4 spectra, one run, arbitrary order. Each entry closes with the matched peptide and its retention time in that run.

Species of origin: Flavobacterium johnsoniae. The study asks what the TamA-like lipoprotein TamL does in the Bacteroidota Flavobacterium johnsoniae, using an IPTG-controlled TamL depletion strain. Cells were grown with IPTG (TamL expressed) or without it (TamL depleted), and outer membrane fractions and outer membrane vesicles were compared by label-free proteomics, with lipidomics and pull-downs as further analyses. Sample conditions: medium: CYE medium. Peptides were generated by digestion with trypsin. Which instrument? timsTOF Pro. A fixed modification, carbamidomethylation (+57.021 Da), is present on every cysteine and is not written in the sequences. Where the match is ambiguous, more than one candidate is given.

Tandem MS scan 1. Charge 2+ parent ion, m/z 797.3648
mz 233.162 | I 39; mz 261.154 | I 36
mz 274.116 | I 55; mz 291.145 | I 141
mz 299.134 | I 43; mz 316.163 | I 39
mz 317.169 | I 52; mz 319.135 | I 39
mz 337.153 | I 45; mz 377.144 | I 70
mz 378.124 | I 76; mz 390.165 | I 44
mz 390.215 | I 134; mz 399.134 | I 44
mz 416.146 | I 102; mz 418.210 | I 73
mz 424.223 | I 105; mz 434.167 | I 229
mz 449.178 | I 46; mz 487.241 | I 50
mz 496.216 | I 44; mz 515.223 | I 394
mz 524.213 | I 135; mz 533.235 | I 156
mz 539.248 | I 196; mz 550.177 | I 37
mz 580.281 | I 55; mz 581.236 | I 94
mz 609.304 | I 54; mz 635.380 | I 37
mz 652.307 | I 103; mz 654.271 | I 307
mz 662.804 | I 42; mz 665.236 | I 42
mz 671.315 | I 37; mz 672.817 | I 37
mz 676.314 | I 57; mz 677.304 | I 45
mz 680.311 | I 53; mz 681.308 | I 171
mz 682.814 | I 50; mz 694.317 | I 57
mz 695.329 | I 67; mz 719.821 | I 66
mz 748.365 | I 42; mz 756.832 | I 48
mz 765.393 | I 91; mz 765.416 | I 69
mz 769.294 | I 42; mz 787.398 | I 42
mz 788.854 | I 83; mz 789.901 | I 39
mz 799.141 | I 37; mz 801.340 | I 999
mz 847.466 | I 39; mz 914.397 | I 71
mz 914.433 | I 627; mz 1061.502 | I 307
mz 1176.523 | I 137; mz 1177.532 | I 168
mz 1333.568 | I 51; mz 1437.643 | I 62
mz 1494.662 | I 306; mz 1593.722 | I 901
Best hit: VGGGFDFIFDDYNK (99%)
Matched peaks:
- y2, 261.154
- internal GGFD, 377.144
- a5, 390.215
- b5, 418.210
- y3, 424.223
- b6-H2O, 515.223
- b6, 533.235
- y4, 539.248
- a7, 652.307
- y5, 654.271
- b7, 680.311
- precursor-NH3²⁺, 788.854
- y6, 801.340
- y7, 914.433
- y8, 1061.502
- y9, 1176.523
- y9 13C, 1177.532
- b12, 1333.568
- y12, 1437.643
- y13, 1494.662
- precursor, 1593.722
tR = 76.9 min

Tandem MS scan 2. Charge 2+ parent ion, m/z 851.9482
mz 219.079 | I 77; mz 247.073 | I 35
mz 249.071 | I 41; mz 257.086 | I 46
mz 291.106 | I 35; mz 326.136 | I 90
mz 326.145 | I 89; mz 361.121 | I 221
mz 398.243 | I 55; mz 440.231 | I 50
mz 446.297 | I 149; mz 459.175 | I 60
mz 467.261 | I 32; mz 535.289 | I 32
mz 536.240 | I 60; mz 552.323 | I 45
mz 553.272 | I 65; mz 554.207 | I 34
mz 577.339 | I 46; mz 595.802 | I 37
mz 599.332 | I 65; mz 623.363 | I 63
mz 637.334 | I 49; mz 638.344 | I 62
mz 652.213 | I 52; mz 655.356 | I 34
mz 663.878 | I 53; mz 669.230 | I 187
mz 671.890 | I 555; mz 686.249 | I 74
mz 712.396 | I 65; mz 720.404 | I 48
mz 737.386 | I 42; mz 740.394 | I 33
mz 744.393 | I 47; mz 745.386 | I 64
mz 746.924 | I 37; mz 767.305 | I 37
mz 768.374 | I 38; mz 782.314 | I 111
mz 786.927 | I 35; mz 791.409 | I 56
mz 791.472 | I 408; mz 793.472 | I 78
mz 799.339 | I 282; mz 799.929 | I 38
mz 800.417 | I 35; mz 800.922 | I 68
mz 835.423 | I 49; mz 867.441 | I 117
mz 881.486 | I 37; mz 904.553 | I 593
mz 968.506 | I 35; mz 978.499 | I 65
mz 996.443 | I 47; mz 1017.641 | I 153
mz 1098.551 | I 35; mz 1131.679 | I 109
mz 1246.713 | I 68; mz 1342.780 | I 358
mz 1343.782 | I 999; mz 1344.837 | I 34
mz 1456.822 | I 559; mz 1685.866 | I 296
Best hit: DMNPNNIITLMSVLK (99%)
Matched peaks:
- a2, 219.079
- b2, 247.073
- internal NPN, 326.145
- b3, 361.121
- y4, 446.297
- b5-H2O, 554.207
- y5, 577.339
- y11²⁺, 623.363
- b6-NH3, 669.230
- y12²⁺, 671.890
- b6, 686.249
- y13-NH3²⁺, 720.404
- b7-NH3, 782.314
- y7, 791.472
- b7, 799.339
- y8, 904.553
- b9-NH3, 996.443
- y9, 1017.641
- y10, 1131.679
- y12, 1342.780
- y13, 1456.822
tR = 83.8 min

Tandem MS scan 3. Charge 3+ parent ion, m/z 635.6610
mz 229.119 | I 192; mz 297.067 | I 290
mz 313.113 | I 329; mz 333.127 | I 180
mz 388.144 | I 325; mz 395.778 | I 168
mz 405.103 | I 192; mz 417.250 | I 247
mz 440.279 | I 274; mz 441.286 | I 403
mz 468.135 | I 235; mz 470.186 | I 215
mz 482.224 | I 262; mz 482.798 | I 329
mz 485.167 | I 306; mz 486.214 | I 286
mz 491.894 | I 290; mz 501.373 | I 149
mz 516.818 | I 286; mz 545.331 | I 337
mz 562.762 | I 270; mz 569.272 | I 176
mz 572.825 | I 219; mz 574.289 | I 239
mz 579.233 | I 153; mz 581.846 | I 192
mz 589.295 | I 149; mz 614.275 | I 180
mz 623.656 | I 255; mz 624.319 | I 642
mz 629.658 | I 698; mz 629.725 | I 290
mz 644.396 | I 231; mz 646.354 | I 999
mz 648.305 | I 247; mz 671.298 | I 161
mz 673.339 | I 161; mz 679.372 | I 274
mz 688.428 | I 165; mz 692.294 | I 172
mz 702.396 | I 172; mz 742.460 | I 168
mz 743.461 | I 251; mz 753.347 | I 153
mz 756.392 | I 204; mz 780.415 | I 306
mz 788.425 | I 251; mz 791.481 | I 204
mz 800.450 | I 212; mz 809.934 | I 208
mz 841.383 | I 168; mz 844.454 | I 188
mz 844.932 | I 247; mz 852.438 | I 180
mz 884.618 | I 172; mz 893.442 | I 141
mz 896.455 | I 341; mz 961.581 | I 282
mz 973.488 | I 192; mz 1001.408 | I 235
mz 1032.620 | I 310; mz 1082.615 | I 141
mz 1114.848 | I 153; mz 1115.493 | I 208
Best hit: NSEGNLEEAGLFVKEIR (99%)
Matched peaks:
- b3-H2O, 313.113
- b4, 388.144
- y3, 417.250
- b5-NH3, 485.167
- internal NLEE, 486.214
- y9²⁺, 516.818
- y4, 545.331
- y10-NH3²⁺, 572.825
- precursor-H2O³⁺, 629.658
- y5, 644.396
- y12²⁺, 702.396
- y6, 791.481
- y15²⁺, 852.438
- y8, 961.581
- b10, 1001.408
- y9, 1032.620
tR = 66.6 min

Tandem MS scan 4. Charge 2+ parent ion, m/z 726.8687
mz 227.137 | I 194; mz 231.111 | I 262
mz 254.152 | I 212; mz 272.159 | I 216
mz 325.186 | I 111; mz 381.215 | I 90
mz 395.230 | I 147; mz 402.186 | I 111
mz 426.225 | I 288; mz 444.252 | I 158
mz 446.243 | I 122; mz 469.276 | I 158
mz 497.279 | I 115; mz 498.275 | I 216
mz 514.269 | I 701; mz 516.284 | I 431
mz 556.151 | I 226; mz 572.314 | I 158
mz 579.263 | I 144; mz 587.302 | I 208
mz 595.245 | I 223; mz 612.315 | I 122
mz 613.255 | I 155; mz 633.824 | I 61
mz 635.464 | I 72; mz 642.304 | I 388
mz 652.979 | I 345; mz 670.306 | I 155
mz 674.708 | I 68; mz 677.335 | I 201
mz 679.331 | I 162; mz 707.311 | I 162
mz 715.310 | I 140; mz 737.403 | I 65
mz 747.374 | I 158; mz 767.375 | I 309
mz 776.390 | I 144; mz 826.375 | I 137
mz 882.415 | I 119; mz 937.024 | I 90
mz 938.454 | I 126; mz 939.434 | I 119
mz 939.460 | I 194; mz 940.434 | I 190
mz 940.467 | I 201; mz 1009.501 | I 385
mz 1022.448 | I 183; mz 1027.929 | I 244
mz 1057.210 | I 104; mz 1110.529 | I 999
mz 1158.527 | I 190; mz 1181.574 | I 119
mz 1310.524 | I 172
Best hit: GITATAGGFYGPQGR (99%)
Matched peaks:
- b3-H2O, 254.152
- b3, 272.159
- b4-H2O, 325.186
- b5, 444.252
- b6-H2O, 497.279
- y5, 514.269
- b7, 572.314
- y6, 677.335
- b9, 776.390
- y9, 938.454
- b10, 939.460
- b10 13C, 940.467
- y10, 1009.501
- y11, 1110.529
- y12, 1181.574
tR = 44.1 min